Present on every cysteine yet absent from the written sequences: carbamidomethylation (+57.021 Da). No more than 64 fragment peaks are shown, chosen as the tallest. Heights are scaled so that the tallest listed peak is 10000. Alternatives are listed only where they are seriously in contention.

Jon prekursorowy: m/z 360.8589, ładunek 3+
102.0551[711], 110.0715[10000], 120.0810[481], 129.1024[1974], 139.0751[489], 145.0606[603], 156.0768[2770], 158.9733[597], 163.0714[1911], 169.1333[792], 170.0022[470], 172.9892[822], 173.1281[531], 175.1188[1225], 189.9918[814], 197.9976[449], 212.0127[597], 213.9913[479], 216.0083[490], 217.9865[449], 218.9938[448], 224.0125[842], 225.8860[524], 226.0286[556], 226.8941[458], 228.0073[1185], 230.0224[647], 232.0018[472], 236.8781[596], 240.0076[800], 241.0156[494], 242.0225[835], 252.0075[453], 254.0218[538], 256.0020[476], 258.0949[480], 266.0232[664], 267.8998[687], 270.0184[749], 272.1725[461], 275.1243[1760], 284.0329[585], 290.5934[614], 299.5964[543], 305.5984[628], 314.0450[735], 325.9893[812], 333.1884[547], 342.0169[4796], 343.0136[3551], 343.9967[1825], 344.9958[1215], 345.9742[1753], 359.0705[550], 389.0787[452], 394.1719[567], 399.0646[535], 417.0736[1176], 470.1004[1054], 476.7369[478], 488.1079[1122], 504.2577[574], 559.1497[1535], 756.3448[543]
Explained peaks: H immonium = 110.0715, y1 = 175.1188, y2 = 272.1725, y8(2+) = 476.7369, y4 = 504.2577, y6 = 756.3448
Candidate: KPVDHTMPR
Conf.: almost certain
PTMs: none
Calculated monoisotopic mass: 1079.5546 Da
Explained intensity: 20%
Cleavages seen: 5 of 8
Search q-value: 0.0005
Precursor neutral mass: 1079.555 Da
Order not fixed by the main ion series: P2-V3, D4-H5, T6-M7

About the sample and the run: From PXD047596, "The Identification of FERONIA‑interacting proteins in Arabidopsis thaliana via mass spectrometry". Sample organism: Arabidopsis thaliana. Digestion protease: trypsin. Run on Q Exactive HF-X, fragmented with HCD.